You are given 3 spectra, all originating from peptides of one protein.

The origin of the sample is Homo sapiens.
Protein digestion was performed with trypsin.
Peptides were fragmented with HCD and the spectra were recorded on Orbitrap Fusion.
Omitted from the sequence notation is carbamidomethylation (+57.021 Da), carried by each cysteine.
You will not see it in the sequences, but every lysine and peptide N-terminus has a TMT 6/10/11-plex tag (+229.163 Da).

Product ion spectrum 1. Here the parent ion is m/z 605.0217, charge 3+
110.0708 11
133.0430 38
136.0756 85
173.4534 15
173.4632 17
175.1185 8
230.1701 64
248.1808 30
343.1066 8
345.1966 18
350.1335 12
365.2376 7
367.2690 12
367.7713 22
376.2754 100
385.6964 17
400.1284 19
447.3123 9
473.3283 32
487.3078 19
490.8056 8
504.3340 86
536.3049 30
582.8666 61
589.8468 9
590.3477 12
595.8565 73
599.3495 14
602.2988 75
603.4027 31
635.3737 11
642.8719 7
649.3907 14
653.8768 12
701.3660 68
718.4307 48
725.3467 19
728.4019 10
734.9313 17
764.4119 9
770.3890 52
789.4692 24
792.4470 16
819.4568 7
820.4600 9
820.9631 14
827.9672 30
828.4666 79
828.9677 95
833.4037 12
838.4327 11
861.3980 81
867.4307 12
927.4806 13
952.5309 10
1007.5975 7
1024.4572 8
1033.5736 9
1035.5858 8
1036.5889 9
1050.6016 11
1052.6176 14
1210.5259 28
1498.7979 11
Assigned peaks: 376.2754: y1 +K; 635.3737: y3 +QM; 764.4119: y4 +E; 927.4806: y5 +Y; 642.8719: y6++ +K; 734.9313: y8++ +AI; 345.1966: b1 +D; 589.8468: b6++; 653.8768: b7++ +Q; 599.3495: prec-NH3+++; 136.0756: Y immonium; 230.1701: tag ion; 590.3477: b6++ isotope
Hits:
  DAIKYEQMK (almost certain)

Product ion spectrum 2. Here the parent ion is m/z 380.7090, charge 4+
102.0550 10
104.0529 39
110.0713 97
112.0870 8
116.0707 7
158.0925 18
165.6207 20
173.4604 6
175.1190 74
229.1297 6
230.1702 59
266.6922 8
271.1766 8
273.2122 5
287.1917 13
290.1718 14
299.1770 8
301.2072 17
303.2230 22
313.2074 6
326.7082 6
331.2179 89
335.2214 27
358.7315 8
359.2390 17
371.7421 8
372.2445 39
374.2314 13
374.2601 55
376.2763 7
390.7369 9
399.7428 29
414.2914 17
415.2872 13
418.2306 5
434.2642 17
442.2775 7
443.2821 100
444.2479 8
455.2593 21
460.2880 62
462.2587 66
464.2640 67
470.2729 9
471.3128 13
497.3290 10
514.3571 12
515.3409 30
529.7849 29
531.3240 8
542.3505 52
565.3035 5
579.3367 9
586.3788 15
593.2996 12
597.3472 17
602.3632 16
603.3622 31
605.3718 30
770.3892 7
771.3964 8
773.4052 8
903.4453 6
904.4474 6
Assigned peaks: 175.1190: y1 +R; 266.6922: y2++ +K; 335.2214: y3++ +H; 399.7428: y4++ +E; 464.2640: y5++ +E; 529.7849: y6++ +M; 331.2179: b1 +T; 462.2587: b2 +M; 593.2996: b3 +M; 158.0925: y1-NH3; 326.7082: y3-NH3++; 390.7369: y4-H2O++; 455.2593: y5-H2O++; 444.2479: b2-H2O; 303.2230: a1; 434.2642: a2; 565.3035: a3; 102.0550: E immonium; 104.0529: M immonium; 110.0713: H immonium; 112.0870: R-NH3 immonium; 230.1702: tag ion
Hits:
  TMMEEHKR (almost certain)

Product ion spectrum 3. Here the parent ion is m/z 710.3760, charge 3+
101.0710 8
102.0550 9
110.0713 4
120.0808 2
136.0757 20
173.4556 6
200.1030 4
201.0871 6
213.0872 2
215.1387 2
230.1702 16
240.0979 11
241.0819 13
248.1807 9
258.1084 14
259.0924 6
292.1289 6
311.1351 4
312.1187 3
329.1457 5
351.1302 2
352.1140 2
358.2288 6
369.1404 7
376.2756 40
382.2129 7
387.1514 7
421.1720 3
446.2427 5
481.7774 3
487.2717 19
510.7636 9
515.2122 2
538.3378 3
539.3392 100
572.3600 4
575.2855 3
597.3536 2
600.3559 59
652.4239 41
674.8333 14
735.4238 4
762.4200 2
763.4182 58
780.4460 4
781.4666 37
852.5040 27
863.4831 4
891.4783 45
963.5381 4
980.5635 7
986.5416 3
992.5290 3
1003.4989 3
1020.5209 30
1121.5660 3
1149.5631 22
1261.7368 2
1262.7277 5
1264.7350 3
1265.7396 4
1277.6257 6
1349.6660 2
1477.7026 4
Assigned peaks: 376.2756: y1 +K; 539.3392: y2 +Y; 652.4239: y3 +I; 781.4666: y4 +E; 852.5040: y5 +A; 980.5635: y6 +Q; 358.2288: b1 +Q; 487.2717: b2 +E; 600.3559: b3 +L; 763.4182: b4 +Y; 891.4783: b5 +Q; 1020.5209: b6 +E; 1149.5631: b7 +E; 1277.6257: b8 +Q; 1477.7026: b10 +AE; 963.5381: y6-NH3; 481.7774: y6-H2O++; 1003.4989: b6-NH3; 572.3600: a3; 735.4238: a4; 863.4831: a5; 992.5290: a6; 1121.5660: a7; 200.1030: internal QA; 201.0871: internal AE; 240.0979: internal QE-H2O; 241.0819: internal EE-H2O; 258.1084: internal QE; 259.0924: internal EE; 292.1289: internal YQ; 311.1351: internal EQA-H2O; 329.1457: internal EQA; 369.1404: internal QEE-H2O; 387.1514: internal QEE; 421.1720: internal YQE; 515.2122: internal QEEQ; 101.0710: Q immonium; 102.0550: E immonium; 136.0757: Y immonium; 230.1702: tag ion
Hits:
  QELYQEEQAEIYK (almost certain)

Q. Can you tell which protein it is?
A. Meiosis-specific nuclear structural protein 1 (MNS1, Q8NEH6).

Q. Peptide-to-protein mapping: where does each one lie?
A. DAIKYEQMK (145-153), TMMEEHKR (161-168), QELYQEEQAEIYK (321-333).

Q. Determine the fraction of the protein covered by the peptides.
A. In residues: 30 of 495, or 6%.